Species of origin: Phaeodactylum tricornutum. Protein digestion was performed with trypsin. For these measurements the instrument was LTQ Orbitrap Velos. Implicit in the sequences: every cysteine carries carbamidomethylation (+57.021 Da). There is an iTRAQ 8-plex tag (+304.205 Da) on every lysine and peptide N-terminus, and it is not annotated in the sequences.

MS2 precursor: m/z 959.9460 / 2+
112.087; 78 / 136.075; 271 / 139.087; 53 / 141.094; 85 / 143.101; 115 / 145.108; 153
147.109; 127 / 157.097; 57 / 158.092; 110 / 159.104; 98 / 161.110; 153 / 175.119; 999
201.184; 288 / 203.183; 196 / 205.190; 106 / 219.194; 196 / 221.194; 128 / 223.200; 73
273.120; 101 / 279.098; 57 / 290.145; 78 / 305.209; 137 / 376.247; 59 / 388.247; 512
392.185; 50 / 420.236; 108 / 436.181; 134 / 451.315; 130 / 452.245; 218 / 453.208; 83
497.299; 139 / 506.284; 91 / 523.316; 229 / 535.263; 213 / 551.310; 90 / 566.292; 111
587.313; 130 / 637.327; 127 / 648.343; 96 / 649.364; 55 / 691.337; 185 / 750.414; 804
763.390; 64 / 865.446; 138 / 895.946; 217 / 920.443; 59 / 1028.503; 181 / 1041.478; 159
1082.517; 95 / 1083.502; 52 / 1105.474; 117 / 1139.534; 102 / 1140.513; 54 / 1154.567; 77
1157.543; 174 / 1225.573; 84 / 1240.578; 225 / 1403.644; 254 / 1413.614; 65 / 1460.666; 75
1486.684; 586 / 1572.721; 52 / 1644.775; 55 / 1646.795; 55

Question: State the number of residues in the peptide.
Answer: It has 12 residues.

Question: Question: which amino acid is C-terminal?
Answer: Arginine, symbol R.

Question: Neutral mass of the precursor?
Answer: With 1.00728 as the proton mass, (m/z − 1.00728) × 2 = 1917.877 Da.

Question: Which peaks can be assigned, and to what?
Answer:
175.119,y1 +R
290.145,y2 +D
453.208,y3 +Y
566.292,y4 +L
637.327,y5 +A
750.414,y6 +L
865.446,y7 +D
1028.503,y8 +Y
1157.543,y9 +E
452.245,b1 +M[Oxidation]
158.092,y1-17
273.120,y2-17
436.181,y3-17
1139.534,y9-18
1140.513,y9-17
1240.578,y10-64
1403.644,y11-64
551.310,b2-64
1105.474,b6-64
587.313,a2
112.087,R-17 immonium
136.075,Y immonium

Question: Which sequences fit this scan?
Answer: M[Oxidation]YM[Oxidation]EYDLALYDR - 99%

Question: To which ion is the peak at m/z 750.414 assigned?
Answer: m/z 750.414 is y6: the last 6 residues (LALYDR), charge 1+.

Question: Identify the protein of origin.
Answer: Serine/threonine protein phosphatase 2A regulatory subunit (PTTT1_LOCUS55656, A0A8J9SHK1), residues 370 to 381.